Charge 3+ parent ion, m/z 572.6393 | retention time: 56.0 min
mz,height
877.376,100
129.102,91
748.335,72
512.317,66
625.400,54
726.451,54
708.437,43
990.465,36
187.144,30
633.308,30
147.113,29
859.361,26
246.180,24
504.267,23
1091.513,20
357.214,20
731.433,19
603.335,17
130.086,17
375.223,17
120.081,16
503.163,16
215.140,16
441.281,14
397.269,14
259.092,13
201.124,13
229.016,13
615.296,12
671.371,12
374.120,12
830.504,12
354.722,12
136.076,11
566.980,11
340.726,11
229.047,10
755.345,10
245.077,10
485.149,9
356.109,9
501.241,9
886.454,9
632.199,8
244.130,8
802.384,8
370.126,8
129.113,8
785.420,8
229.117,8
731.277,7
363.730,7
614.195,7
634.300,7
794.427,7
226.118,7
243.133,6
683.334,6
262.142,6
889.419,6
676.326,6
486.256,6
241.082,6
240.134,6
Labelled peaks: {"b2-H2O^2": 120.081, "y1-H2O": 129.102, "y1-NH3": 130.086, "y1": 147.113, "int LT-CO": 187.144, "int EV-CO": 201.124, "int LT": 215.140, "int EV": 229.117, "b2-NH3": 240.134, "int EE-H2O": 241.082, "int LE": 243.133, "int ED": 245.077, "y2": 246.180, "int EE": 259.092, "b7-H2O^2": 354.722, "int EDE-H2O": 356.109, "y3-H2O": 357.214, "b7^2": 363.730, "int EDE": 374.120, "y3": 375.223, "b4": 441.281, "y4-H2O": 486.256, "int EDEE": 503.163, "y4": 504.267, "b5": 512.317, "y5-H2O": 615.296, "b6": 625.400, "y5": 633.308, "b7-H2O": 708.437, "b7": 726.451, "y6": 748.335, "y7-H2O": 859.361, "y7": 877.376, "y8": 990.465, "y9": 1091.513}
Best match: KQLAALTLEDEEEVK
Assignment confidence: 0.99
Molecular formula: C74H126N18O28
Theoretical neutral mass: 1714.8989 Da
Matched intensity: 77%
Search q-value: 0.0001
Order taken from the database: K1-A4

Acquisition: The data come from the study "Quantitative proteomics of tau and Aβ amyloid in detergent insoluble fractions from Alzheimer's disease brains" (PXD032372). The material is from Homo sapiens. Experimental condition: material: frontal cortex; clinical group: Alzheimer's disease. Cleaved with Lys-N. Acquired on Orbitrap Eclipse with HCD.